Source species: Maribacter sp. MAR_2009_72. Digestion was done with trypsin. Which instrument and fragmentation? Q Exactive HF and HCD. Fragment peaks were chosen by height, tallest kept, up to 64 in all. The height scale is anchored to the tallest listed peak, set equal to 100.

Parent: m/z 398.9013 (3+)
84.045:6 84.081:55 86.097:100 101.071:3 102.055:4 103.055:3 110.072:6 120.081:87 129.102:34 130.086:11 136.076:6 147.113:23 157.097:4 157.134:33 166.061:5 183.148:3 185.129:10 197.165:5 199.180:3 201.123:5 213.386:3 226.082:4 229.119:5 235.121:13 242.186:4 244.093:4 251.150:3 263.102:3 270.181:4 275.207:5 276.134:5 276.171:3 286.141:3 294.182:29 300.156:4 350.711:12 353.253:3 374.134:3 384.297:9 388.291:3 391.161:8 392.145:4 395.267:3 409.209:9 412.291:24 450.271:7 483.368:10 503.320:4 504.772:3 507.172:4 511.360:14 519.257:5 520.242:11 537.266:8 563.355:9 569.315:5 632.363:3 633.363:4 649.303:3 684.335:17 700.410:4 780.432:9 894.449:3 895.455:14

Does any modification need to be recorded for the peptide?
No reportable modification.

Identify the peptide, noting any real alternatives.
KLGIVFQDFK [near certain, 99%]

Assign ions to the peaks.
147.113 → y1
294.182 → y2
409.209 → y3
537.266 → y4
684.335 → y5
242.186 → b2
412.291 → b4
511.360 → b5
129.102 → y1-H2O
130.086 → y1-NH3
276.171 → y2-H2O
519.257 → y4-H2O
520.242 → y4-NH3
395.267 → b4-NH3
384.297 → a4
483.368 → a5
244.093 → internal QD
263.102 → internal DF
270.181 → internal GIV
276.134 → internal FQ
391.161 → internal FQD
84.045 → immonium Q-NH3
84.081 → immonium K-NH3
86.097 → immonium L/I
101.071 → immonium Q
120.081 → immonium F

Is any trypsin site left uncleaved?
1: after K1.

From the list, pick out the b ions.
b2, b4 and b5.

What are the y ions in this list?
y1, y2, y3, y4 and y5.